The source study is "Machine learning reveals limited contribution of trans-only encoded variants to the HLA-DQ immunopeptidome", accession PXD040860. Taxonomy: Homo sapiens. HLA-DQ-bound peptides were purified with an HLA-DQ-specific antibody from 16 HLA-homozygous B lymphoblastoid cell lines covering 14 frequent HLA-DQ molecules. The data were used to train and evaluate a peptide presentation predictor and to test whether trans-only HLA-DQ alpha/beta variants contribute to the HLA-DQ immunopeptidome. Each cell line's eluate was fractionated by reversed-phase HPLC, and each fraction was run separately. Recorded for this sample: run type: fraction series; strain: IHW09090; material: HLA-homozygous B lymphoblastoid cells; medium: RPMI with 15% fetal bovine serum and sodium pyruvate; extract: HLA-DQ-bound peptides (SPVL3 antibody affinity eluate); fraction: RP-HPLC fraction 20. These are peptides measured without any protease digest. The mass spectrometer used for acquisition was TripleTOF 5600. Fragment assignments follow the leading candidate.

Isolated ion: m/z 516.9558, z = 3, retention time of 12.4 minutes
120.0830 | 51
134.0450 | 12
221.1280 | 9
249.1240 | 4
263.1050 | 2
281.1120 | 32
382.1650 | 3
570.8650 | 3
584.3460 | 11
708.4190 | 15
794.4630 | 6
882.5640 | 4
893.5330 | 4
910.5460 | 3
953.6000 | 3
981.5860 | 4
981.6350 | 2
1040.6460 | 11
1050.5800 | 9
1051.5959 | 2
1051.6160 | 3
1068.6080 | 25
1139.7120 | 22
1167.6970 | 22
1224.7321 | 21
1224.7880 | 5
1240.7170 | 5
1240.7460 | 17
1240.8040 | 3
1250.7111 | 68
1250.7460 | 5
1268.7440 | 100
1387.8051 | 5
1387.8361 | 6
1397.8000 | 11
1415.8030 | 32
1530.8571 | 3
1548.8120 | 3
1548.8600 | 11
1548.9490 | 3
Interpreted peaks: 134.0450 y1 +D, 281.1120 y2 +F, 382.1650 y3 +T, 910.5460 b9, 981.5860 b10 +A, 1068.6080 b11 +S, 1167.6970 b12 +V, 584.3460 b12^2, 1268.7440 b13 +T, 1415.8030 b14 +F, 708.4190 b14^2, 263.1050 y2-H2O, 794.4630 b8-NH3, 893.5330 b9-NH3, 1051.5959 b11-NH3, 1250.7460 b13-H2O, 1397.8000 b14-H2O, 882.5640 a9, 953.6000 a10, 1240.7460 a13, 1387.8051 a14, 221.1280 int. TF-CO, 249.1240 int. TF, 120.0830 imm. F
Best hit: IASRVRGAVASVTFD
Match confidence: probable, 90%
Theoretical neutral mass: 1547.8420 Da | Bond coverage: 6 of 14 | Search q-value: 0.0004 | Species: Homo sapiens | Order not fixed by the main ion series: I1-V9